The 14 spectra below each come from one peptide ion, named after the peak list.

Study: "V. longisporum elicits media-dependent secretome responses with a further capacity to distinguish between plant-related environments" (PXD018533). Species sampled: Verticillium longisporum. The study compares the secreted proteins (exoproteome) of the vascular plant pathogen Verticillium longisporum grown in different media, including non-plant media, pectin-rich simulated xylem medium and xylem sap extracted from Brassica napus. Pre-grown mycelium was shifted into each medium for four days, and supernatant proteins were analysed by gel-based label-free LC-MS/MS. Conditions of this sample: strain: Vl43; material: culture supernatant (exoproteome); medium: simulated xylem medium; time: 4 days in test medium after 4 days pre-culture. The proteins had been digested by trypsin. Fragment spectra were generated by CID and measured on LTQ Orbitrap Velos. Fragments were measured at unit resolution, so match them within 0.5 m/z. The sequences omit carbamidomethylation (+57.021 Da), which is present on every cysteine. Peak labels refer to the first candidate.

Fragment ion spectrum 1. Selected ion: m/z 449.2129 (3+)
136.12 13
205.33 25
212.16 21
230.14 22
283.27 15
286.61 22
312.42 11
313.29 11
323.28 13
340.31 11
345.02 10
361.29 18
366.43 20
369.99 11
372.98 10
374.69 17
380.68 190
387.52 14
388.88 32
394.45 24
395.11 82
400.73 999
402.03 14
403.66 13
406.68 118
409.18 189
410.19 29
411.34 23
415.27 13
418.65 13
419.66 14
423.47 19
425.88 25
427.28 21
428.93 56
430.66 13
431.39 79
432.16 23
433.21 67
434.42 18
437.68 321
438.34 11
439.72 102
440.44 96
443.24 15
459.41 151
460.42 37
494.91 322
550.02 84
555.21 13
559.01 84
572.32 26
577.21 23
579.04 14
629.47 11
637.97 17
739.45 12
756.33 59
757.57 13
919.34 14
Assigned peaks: 400.73 -> y11-H2O^3+, 494.91 -> y9^2+, 409.18 -> y3, 459.41 -> y8^2+, 406.68 -> y11^3+, 550.02 -> y10-H2O^2+ or y10-NH3^2+, 559.01 -> y10^2+, 410.19 -> y3 13C, 572.32 -> y4, 205.33 -> y3^2+, 577.21 -> b12-H2O^2+, 230.14 -> b3, 286.61 -> y4^2+, 212.16 -> b3-H2O
Putative peptide: AGTQAGSSNYPHR [0.99]
Mass error: -0.2 ppm
Cleavages seen: 6 of 12
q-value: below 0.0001
Neutral mass: 1344.617 Da

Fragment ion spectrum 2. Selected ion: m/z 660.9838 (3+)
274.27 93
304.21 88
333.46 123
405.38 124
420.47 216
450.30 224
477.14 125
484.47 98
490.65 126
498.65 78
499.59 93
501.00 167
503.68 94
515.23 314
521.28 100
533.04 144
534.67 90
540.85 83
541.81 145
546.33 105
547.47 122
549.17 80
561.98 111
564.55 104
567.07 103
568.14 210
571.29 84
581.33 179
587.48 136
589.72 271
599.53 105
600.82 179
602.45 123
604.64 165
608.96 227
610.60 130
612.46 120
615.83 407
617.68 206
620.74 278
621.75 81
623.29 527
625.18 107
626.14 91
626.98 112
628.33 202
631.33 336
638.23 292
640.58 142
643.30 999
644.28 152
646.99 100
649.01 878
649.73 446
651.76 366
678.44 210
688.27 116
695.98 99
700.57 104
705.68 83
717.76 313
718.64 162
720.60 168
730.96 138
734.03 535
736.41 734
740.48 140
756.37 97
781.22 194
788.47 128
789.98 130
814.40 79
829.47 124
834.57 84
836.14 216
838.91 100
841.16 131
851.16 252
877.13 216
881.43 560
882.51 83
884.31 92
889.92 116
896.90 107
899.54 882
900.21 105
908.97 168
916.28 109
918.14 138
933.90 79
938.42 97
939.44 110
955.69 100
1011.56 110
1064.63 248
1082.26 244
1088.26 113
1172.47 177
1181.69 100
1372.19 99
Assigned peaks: 899.54 -> y8, 736.41 -> y7, 734.03 -> y13^2+, 623.29 -> b11^2+, 651.76 -> b12^2+, 515.23 -> b5, 420.47 -> y3, 678.44 -> b6, 918.14 -> b17^2+, 730.96 -> b14^2+, 889.92 -> y16^2+, 521.28 -> y4, 274.27 -> b3
Putative peptide: SDAQLYGFTVYGSATSWK [0.99]
Mass error: +1.5 ppm
Cleavages seen: 10 of 17
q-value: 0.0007
Neutral mass: 1979.930 Da

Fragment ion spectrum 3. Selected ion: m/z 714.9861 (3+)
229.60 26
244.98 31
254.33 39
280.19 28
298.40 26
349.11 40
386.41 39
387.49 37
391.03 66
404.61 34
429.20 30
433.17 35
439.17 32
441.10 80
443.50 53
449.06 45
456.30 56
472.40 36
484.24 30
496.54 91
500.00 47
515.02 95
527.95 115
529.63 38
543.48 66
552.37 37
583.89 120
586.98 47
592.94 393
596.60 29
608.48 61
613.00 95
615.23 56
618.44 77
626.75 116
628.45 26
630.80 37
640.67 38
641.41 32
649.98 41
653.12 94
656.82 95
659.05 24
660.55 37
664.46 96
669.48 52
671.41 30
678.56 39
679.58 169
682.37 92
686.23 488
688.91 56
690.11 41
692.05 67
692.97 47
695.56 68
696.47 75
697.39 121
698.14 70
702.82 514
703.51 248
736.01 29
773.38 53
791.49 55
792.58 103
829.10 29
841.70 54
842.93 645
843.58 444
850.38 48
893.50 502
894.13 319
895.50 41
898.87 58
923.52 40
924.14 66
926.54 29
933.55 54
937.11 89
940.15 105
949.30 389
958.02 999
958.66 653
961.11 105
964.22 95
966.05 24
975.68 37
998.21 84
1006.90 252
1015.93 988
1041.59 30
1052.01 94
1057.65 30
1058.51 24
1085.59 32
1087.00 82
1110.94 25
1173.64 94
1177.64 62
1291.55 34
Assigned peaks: 958.02 -> y15^2+, 1015.93 -> y16^2+, 842.93 -> y13^2+, 893.50 -> y14^2+, 686.23 -> y10^2+, 592.94 -> y9^2+, 1006.90 -> y16-NH3^2+ or y16-H2O^2+, 583.89 -> y9-H2O^2+, 792.58 -> y12^2+, 1173.64 -> b10, 441.10 -> b4-H2O, 773.38 -> b7
Putative peptide: IDETTNVWVDHCEFYSK [0.99]
Mass error: +0.0 ppm
Cleavages seen: 8 of 16
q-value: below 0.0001
Source protein: Pectate lyase A like protein (HYQ45_011262, A0A8I2ZH77)
Location: 143-159
Taxon: Verticillium longisporum
Neutral mass: 2141.936 Da

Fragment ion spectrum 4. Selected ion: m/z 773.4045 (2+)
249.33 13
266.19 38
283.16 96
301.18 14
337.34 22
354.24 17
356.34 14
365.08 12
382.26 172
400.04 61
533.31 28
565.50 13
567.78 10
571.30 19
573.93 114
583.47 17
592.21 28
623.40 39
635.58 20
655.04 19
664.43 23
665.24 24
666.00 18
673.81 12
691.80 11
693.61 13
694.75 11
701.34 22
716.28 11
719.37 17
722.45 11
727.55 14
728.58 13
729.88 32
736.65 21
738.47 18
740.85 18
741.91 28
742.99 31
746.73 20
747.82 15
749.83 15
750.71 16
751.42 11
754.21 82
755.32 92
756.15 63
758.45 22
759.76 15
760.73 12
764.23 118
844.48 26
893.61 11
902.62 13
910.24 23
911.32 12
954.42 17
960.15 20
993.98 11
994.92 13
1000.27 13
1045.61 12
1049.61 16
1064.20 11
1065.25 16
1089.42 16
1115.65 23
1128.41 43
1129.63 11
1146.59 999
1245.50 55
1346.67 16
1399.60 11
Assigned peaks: 1146.59 -> y12, 382.26 -> b4-H2O, 764.23 -> precursor-H2O^2+, 573.93 -> y12^2+, 283.16 -> b3-H2O, 400.04 -> b4, 1245.50 -> y13, 1128.41 -> y12-H2O, 623.40 -> y13^2+, 1115.65 -> b12
Putative peptide: AQTVPGGTQAGFNLGK [0.90]
Mass error: -0.2 ppm
Cleavages seen: 3 of 15
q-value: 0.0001
Neutral mass: 1544.794 Da

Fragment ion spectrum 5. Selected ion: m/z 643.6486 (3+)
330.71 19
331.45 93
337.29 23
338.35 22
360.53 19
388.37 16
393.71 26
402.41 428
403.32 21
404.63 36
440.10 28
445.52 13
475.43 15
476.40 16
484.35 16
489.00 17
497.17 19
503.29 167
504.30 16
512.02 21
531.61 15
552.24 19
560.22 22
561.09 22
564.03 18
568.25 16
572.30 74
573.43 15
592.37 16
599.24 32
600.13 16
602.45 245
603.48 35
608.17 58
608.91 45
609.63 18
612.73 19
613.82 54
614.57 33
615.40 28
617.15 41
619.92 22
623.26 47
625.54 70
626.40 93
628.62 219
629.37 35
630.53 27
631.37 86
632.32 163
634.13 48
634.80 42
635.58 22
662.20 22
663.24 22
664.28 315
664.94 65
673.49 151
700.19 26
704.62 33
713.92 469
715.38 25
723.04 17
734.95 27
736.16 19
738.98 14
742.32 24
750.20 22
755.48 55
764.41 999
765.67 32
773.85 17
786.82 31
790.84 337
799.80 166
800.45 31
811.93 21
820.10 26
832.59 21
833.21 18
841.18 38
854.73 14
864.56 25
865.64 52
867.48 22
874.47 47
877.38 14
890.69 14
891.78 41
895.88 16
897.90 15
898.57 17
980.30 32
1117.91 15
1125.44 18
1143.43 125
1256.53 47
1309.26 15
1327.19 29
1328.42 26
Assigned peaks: 764.41 -> b13^2+, 713.92 -> b12^2+, 402.41 -> y4, 664.28 -> b11^2+, 602.45 -> y6, 628.62 -> b10^2+, 503.29 -> y5, 799.80 -> b14^2+, 673.49 -> y7, 1143.43 -> b9, 331.45 -> y3, 1256.53 -> b10, 841.18 -> y15^2+, 603.48 -> y6 13C, 867.48 -> b7, 403.32 -> y4 13C, 504.30 -> y5 13C
Putative peptide: FTVDEDCLYLAVTAPSK [0.99]
Mass error: +0.1 ppm
Cleavages seen: 8 of 16
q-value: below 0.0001
Source protein: Carboxylic ester hydrolase (BN1708_010255, A0A0G4KPQ8)
Location: 102-118
Taxon: Verticillium longisporum
Neutral mass: 1927.924 Da

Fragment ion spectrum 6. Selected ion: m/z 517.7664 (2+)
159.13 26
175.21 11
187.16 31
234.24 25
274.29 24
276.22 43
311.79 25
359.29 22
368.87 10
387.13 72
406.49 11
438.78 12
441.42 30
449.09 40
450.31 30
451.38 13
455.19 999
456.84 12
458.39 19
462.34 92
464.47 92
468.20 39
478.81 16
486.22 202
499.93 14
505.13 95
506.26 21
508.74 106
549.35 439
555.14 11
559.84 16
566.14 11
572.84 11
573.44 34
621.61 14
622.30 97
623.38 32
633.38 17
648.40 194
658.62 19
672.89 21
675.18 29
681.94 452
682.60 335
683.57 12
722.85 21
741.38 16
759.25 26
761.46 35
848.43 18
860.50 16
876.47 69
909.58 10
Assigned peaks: 549.35 -> y4, 486.22 -> b5, 648.40 -> y5, 508.74 -> precursor-H2O^2+, 462.34 -> y3, 387.13 -> b4, 876.47 -> y7, 276.22 -> y2, 468.20 -> b5-H2O, 761.46 -> y6, 573.44 -> b6, 274.29 -> b3, 359.29 -> a4, 860.50 -> b8, 175.21 -> y1
Putative peptide: SADLVSWTR [0.99]
Mass error: -1.0 ppm
Cleavages seen: 7 of 8
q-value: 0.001
Neutral mass: 1033.518 Da

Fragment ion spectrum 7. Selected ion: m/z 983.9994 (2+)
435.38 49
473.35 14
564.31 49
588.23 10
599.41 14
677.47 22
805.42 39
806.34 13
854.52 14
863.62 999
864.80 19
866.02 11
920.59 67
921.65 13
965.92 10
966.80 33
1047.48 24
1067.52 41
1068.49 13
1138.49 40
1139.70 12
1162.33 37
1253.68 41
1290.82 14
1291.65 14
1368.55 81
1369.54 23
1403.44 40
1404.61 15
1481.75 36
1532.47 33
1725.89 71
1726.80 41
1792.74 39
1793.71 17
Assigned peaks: 863.62 -> y14^2+, 1368.55 -> y11, 1725.89 -> y14, 920.59 -> y7, 564.31 -> y4, 435.38 -> y3, 1067.52 -> y8, 1253.68 -> y10, 1726.80 -> y14 13C, 1403.44 -> b12, 1138.49 -> y9, 805.42 -> y6, 1792.74 -> b15, 1162.33 -> b10, 1481.75 -> y12, 1532.47 -> b13, 1047.48 -> b9, 1369.54 -> y11 13C, 677.47 -> y5, 1793.71 -> b15 13C, 1404.61 -> b12 13C, 599.41 -> b5, 921.65 -> y7 13C, 806.34 -> y6 13C, 1068.49 -> y8 13C
Putative peptide: LQPFIDDAFDQIEFIR [0.99]
Mass error: +0.3 ppm
Cleavages seen: 12 of 15
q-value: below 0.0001
Source protein: Alpha-L-arabinofuranosidase A like protein (HYQ45_000663, A0A8I3A0N2)
Location: 299-314
Taxon: Verticillium longisporum
Neutral mass: 1965.984 Da

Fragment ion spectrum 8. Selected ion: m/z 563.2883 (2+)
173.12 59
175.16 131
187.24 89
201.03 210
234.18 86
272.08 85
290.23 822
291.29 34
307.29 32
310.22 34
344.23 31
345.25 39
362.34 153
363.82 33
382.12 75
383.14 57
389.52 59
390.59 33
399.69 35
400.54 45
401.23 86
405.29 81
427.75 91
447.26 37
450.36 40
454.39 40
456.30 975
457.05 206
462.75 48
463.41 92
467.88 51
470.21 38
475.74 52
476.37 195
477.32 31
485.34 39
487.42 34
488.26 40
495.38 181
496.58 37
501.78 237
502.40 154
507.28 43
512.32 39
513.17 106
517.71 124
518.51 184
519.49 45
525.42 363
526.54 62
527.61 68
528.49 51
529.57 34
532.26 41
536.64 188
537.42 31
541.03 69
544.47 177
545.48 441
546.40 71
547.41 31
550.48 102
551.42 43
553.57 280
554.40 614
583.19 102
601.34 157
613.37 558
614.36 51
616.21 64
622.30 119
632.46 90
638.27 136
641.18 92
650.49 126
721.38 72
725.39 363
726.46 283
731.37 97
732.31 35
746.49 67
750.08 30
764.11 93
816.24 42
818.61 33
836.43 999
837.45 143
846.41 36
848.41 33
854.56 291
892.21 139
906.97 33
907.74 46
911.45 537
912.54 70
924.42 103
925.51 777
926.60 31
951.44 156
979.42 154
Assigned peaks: 836.43 -> b9, 456.30 -> y9^2+, 290.23 -> y2, 554.40 -> precursor-H2O^2+, 613.37 -> y5, 911.45 -> y9, 854.56 -> y8, 476.37 -> y4, 495.38 -> b6-H2O, 951.44 -> b10, 837.45 -> b9 13C, 175.16 -> y1, 650.49 -> b7, 513.17 -> y10^2+ or b6, 427.75 -> y8^2+, 632.46 -> b7-H2O, 187.24 -> a2, 272.08 -> b3 or y2-H2O, 405.29 -> y3, 721.38 -> b8, 912.54 -> y9 13C, 614.36 -> y5 13C, 496.58 -> b6-H2O 13C, 818.61 -> b9-H2O, 477.32 -> y4 13C
Putative peptide: TLGGALHADDR [0.99]
Mass error: +4.1 ppm
Cleavages seen: 7 of 10
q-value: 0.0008
Neutral mass: 1124.562 Da

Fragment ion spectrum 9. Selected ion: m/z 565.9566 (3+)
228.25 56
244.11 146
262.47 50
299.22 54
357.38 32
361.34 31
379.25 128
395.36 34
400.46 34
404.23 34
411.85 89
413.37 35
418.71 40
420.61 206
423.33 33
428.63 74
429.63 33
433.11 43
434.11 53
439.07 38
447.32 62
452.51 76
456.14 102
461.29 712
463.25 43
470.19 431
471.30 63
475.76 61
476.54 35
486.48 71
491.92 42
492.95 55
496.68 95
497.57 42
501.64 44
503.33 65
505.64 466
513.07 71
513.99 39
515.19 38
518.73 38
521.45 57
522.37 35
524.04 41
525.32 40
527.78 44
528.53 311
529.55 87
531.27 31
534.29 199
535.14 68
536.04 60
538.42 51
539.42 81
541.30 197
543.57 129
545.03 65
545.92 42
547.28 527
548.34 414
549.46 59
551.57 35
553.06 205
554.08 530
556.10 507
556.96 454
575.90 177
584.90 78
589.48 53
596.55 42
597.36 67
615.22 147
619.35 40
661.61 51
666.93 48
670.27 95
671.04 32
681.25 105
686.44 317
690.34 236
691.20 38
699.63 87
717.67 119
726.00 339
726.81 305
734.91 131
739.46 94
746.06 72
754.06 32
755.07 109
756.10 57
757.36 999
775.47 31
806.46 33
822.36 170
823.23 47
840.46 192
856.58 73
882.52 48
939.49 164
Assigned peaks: 757.36 -> y7, 461.29 -> b10-H2O^2+, 505.64 -> b11^2+, 470.19 -> b10^2+, 686.44 -> y6, 420.61 -> b9^2+ or y8-NH3^2+, 541.30 -> b12^2+, 840.46 -> b9, 575.90 -> y11-H2O^2+, 822.36 -> b9-H2O, 939.49 -> b10, 615.22 -> y5, 244.11 -> y2, 734.91 -> y15^2+, 379.25 -> y7^2+, 670.27 -> b14^2+, 739.46 -> b8 or y7-H2O, 411.85 -> b9-H2O^2+, 699.63 -> y14^2+, 856.58 -> y8, 486.48 -> y4, 228.25 -> b2, 299.22 -> b3, 823.23 -> b9-H2O 13C, 413.37 -> b5, 357.38 -> y3
Putative peptide: LNAGGDPNTVAAEELPK [0.99]
Mass error: +0.3 ppm
Cleavages seen: 10 of 16
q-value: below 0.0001
Neutral mass: 1694.848 Da

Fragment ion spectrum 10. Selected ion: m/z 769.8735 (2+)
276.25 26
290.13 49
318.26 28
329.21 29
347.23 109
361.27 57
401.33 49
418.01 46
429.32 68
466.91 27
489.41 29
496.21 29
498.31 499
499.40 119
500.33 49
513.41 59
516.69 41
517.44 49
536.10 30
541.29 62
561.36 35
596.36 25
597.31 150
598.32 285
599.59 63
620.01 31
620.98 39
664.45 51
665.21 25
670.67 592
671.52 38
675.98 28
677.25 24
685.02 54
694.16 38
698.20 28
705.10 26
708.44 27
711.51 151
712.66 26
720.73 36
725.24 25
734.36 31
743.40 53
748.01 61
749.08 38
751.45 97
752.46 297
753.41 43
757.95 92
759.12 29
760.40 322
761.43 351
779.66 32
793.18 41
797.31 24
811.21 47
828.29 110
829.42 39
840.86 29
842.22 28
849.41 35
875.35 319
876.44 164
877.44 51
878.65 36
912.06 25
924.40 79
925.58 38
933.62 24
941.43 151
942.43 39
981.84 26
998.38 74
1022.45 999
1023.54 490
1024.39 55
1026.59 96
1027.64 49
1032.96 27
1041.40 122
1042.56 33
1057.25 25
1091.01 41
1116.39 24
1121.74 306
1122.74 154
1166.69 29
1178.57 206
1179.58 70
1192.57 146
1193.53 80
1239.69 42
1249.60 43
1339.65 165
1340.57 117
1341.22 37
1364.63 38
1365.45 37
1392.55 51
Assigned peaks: 1022.45 -> y8, 670.67 -> y11^2+, 498.31 -> y4, 1023.54 -> y8 13C, 760.40 -> y6, 875.35 -> y7, 1121.74 -> y9, 1178.57 -> b10, 1339.65 -> y11, 876.44 -> y7 13C, 1122.74 -> y9 13C, 597.31 -> y5, 1192.57 -> y10, 1041.40 -> b9, 499.40 -> y4 13C, 1340.57 -> y11 13C, 347.23 -> b3, 751.45 -> a7, 1193.53 -> y10 13C, 924.40 -> b8-H2O, 1179.58 -> b10 13C, 361.27 -> y3, 743.40 -> y6-NH3, 664.45 -> b6, 290.13 -> y2, 1249.60 -> b11, 1364.63 -> b12, 925.58 -> b8-H2O 13C, 1365.45 -> b12 13C, 1042.56 -> b9 13C, 329.21 -> b3-H2O
Putative peptide: AQFAVFDYVHADR [0.99]
Mass error: +0.7 ppm
Cleavages seen: 11 of 12
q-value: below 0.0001
Neutral mass: 1537.732 Da

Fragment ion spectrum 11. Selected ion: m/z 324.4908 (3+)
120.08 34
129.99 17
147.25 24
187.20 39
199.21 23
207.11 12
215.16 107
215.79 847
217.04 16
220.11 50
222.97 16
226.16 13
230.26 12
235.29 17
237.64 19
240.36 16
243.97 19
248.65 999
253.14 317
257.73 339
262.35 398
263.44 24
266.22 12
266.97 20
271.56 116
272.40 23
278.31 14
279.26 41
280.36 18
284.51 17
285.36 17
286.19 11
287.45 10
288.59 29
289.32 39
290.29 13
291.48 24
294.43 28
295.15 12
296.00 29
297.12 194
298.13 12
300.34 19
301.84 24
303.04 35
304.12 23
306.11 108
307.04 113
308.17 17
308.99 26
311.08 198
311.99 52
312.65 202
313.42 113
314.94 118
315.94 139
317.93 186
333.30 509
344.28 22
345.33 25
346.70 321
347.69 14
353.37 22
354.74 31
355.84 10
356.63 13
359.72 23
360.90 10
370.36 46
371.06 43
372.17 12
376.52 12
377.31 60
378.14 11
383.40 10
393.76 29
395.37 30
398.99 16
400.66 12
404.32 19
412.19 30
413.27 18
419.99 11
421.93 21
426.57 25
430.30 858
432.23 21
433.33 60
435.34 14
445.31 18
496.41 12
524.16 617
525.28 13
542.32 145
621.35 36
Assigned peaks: 430.30 -> y4, 215.79 -> y4^2+, 333.30 -> y3, 262.35 -> y2, 346.70 -> b6-H2O^2+, 542.32 -> b4, 271.56 -> b4^2+, 289.32 -> y5^2+, 120.08 -> F immonium, 395.37 -> b3, 147.25 -> y1, 353.37 -> y6^2+, 421.93 -> y7^2+
Putative peptide: EHQFPADK [0.99]
Mass error: -0.3 ppm
Cleavages seen: 7 of 7
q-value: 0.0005
Source protein: Endoglucanase cel12B like protein (HYQ45_002831, A0A8I2ZZ79)
Location: 198-205
Taxon: Verticillium longisporum
Neutral mass: 970.451 Da

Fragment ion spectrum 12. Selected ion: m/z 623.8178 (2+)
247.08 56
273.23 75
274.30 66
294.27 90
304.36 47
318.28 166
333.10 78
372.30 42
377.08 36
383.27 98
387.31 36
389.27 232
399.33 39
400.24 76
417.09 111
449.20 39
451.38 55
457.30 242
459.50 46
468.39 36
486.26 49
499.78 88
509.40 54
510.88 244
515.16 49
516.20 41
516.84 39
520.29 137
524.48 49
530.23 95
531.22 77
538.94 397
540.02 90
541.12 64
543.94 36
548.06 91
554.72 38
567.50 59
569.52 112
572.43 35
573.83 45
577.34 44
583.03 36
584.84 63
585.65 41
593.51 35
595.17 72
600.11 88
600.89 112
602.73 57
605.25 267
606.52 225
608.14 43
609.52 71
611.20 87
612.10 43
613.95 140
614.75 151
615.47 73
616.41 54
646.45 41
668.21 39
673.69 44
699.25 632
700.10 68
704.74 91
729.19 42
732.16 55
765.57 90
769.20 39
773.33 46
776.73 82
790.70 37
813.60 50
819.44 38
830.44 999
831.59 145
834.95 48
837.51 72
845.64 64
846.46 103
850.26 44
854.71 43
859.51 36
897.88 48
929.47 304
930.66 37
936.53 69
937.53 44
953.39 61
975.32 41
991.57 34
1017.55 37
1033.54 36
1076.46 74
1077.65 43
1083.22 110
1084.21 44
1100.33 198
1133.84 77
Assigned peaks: 830.44 -> y6, 699.25 -> y5, 538.94 -> y8^2+, 929.47 -> y7, 457.30 -> y3, 389.27 -> a4, 1100.33 -> b9, 318.28 -> b3, 614.75 -> precursor-H2O^2+, 831.59 -> y6 13C, 520.29 -> a5, 417.09 -> b4, 530.23 -> b5-H2O, 548.06 -> b5, 294.27 -> y2, 1076.46 -> y8, 700.10 -> y5 13C, 953.39 -> b8, 773.33 -> b7-NH3, 1077.65 -> y8 13C, 399.33 -> b4-H2O, 930.66 -> y7 13C
Putative peptide: LGFVMNQYFK [0.99]
Mass error: -0.5 ppm
Cleavages seen: 7 of 9
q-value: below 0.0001
Neutral mass: 1245.621 Da

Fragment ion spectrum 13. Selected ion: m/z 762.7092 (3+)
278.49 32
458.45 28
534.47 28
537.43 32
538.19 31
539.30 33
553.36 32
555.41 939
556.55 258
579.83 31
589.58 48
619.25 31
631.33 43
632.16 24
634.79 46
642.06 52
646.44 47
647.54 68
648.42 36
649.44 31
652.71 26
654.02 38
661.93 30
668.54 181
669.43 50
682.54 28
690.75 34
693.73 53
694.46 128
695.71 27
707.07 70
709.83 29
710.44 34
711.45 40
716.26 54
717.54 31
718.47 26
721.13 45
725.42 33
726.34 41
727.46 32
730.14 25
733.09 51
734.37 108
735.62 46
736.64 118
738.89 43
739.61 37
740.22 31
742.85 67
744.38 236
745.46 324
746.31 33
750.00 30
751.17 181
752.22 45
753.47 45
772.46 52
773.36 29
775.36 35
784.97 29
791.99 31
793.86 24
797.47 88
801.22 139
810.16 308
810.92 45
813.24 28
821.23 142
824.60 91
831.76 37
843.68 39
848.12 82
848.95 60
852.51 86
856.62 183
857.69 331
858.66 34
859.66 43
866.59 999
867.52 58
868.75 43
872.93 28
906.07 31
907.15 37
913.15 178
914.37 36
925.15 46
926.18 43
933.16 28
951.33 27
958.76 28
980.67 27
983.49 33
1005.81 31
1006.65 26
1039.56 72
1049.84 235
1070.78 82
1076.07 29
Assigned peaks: 866.59 -> b8 or b16^2+, 555.41 -> y5, 857.69 -> b16-H2O^2+, 745.46 -> b14^2+, 810.16 -> b15^2+, 556.55 -> y5 13C, 1049.84 -> y19^2+, 856.62 -> y16^2+, 668.54 -> y6, 913.15 -> y17^2+, 821.23 -> y15^2+, 801.22 -> b15-H2O^2+, 736.64 -> b14-H2O^2+, 797.47 -> y7, 1070.78 -> y10, 669.43 -> y6 13C, 646.44 -> b6, 458.45 -> y4, 980.67 -> b9
Putative peptide: TSSWLAYGNHVSDAELPSPVR [0.99]
Mass error: -0.8 ppm
Cleavages seen: 10 of 20
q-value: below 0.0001
Neutral mass: 2285.106 Da

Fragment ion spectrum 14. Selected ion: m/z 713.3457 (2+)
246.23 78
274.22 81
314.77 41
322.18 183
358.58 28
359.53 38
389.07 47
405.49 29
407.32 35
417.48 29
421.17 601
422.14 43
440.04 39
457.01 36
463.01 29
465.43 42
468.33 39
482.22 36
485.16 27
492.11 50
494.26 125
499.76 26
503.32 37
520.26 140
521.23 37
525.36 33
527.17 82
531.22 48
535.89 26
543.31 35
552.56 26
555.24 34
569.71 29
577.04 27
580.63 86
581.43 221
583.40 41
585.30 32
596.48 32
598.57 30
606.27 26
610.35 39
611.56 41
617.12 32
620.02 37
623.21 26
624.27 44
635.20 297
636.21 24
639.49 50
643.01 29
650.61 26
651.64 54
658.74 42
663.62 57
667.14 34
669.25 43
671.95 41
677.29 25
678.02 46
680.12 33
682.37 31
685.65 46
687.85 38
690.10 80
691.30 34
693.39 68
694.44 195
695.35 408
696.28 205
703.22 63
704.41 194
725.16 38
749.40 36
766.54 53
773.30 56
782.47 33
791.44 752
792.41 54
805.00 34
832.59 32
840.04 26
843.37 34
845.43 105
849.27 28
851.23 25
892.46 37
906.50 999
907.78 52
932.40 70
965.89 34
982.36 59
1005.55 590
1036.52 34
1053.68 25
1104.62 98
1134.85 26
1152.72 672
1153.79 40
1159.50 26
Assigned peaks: 906.50 -> y8, 791.44 -> y7, 1152.72 -> y10, 421.17 -> b3, 1005.55 -> y9, 635.20 -> b5, 581.43 -> y5, 694.44 -> y6, 322.18 -> y2, 520.26 -> b4, 494.26 -> y4, 845.43 -> b7, 1104.62 -> b10, 274.22 -> b2, 246.23 -> a2, 932.40 -> b8, 792.41 -> y7 13C, 422.14 -> b3 13C, 1153.79 -> y10 13C, 521.23 -> b4 13C, 636.21 -> b5 13C
Putative peptide: CLFVDPLSGDFR [0.99]
Mass error: +0.7 ppm
Cleavages seen: 8 of 11
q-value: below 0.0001
Neutral mass: 1424.677 Da